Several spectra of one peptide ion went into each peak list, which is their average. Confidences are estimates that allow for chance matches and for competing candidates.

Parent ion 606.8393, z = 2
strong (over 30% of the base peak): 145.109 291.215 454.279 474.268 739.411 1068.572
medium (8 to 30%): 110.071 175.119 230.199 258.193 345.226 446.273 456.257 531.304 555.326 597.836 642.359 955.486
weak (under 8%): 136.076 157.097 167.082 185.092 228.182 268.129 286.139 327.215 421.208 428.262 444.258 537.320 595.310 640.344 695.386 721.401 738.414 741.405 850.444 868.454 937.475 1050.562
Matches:
#1 [+144.1021]-LSEPSTYK[+144.1021] | confident, 99%
Mods: an iTRAQ 4-plex tag on the N-terminus and an iTRAQ 4-plex tag on K8
Backbone bonds with an ion: 7 of 7
Stretches of unproven order: none
Annotated peaks: 739.41 (y5), 145.11 (whole tag), 291.22 (y1), 474.27 (b3), 454.28 (y2), 955.49 (y7), 258.19 (b1), 555.33 (y3), 446.27 (a3), 642.36 (y4), 230.20 (a1), 597.84 (prec-H2O²⁺), 345.23 (b2), 456.26 (b3-H2O), 850.44 (y6-H2O), 721.40 (y5-H2O), 268.13 (int(PST-H2O)), 868.45 (y6), 136.08 (imm. Y), 286.14 (int(PST)), 185.09 (int(PS)), 167.08 (int(PS-H2O)), 327.22 (b2-H2O), 537.32 (y3-H2O), 157.10 (int(PS-CO)), 640.34 (b5-H2O), 937.48 (y7-H2O)

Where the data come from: Organism: Plasmodium falciparum. These are HCD spectra.